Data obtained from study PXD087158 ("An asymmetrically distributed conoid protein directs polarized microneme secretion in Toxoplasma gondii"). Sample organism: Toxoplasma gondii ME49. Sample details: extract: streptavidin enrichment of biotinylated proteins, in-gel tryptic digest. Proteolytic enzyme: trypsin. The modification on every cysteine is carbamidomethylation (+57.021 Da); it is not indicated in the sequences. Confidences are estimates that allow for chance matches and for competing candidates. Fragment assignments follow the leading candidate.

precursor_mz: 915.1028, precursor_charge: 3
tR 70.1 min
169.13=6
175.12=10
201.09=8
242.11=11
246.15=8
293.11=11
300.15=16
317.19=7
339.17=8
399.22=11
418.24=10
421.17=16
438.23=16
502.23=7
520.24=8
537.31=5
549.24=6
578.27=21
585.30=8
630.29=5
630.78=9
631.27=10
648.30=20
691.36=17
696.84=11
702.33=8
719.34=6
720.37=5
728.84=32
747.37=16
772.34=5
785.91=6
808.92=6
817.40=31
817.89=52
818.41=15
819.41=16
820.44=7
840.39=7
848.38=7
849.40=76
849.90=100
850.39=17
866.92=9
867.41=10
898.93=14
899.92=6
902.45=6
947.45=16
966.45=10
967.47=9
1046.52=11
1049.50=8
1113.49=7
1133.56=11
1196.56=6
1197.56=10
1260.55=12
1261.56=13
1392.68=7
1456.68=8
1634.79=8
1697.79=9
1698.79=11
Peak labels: 175.12 [y1 +R] | 246.15 [y2 +A] | 317.19 [y3 +A] | 418.24 [y4 +T] | 578.27 [y5 +C] | 691.36 [y6 +L] | 819.41 [y7 +Q] | 966.45 [y8 +M(+15.99)] | 1113.49 [y9 +M(+15.99)] | 1260.55 [y10 +F] | 630.78 [y10(2+)] | 1456.68 [y12 +PV] | 728.84 [y12(2+)] | 1697.79 [y15 +PGS] | 849.40 [y15(2+)] | 898.93 [y16(2+) +V] | 421.17 [b4] | 648.30 [b6 +QV] | 747.37 [b7 +V] | 818.41 [b8 +A] | 947.45 [b9 +E] | 1046.52 [b10 +V] | 902.45 [y8-64] | 1196.56 [y10-64] | 1392.68 [y12-64] | 696.84 [y12-64(2+)] | 817.40 [y15-64(2+)] | 840.39 [y15-18(2+)] | 630.29 [b6-18] | 631.27 [b6-17] | 242.11 [PGS internal] | 293.11 [YE internal] | 300.15 [VAE internal] | 339.17 [PGSP internal] | 399.22 [VVAE internal] | 438.23 [PGSPV internal] | 520.24 [YEQV internal] | 585.30 [PGSPVF internal] | 817.89 [y15-64(2+) iso1] | 849.90 [y15(2+) iso1] | 1261.56 [y10 iso1] | 1698.79 [y15 iso1]
Hits:
* GAYEQVVAEVPGSPVFM(+15.99)M(+15.99)QLCTAAR | very high
Modified residues: oxidation on M17 and oxidation on M18
Calculated monoisotopic mass: 2742.2815 Da
Precursor error: +1.8 ppm
Measured neutral mass: 2742.287 Da
Stretches of unproven order: G1-E4, Q5-V6, P11-S13, P14-V15